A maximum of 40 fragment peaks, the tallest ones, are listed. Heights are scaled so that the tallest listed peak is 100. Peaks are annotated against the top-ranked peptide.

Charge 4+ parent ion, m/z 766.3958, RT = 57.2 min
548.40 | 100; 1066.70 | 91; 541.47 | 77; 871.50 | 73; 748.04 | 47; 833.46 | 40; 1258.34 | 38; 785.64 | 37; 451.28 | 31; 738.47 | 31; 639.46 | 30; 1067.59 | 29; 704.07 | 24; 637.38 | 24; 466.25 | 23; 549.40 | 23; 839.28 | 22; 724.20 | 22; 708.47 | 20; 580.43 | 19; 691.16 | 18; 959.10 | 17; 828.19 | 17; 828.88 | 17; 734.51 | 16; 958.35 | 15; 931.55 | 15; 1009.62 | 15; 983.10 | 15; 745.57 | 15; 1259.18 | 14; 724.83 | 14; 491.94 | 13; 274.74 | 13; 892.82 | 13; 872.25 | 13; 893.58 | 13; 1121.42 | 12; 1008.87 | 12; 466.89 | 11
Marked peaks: 451.28 y1 +K(+304.21), 548.40 y2 +P, 274.74 y2(2+), 931.55 y6, 466.25 y6(2+), 828.88 y13(2+), 491.94 b6(2+), 541.47 b7(2+) +V, 639.46 b9(2+) +PV, 704.07 b10(2+) +E, 785.64 b11(2+) +Y, 892.82 b14(2+) +GGT, 958.35 b15(2+) +M, 1008.87 b16(2+) +T, 1066.70 b17(2+) +D, 1258.34 b21(2+), 738.47 y12-18(2+), 833.46 b13-18(2+), 549.40 y2+i
Proposed peptide: (+304.21)-HISPDQVPVEYGGTMTDPDGNPK(+304.21)
Confidence in the match: 90%
Modified residues: a TMTpro tag on the N-terminus and a TMTpro tag on K23
Chemical formula: C121[13C]14H210N30[15N]4O44S
Error: +7.5 ppm
Bond coverage: 11 of 22
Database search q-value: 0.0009
Protein match: SEC14-like protein 2 (SEC14L2, O76054)
Location: 231-253
Order not shown by the fragments: H1-Q6, P8-V9, G12-T14, P18-N21

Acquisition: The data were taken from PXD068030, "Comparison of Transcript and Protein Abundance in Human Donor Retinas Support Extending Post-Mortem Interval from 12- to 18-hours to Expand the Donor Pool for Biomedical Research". Origin (species): Homo sapiens. Enzymatic digestion was performed using trypsin. For these measurements the instrument was Orbitrap Eclipse and fragmentation was done by CID. Expect fragment mass errors of up to 0.5 m/z.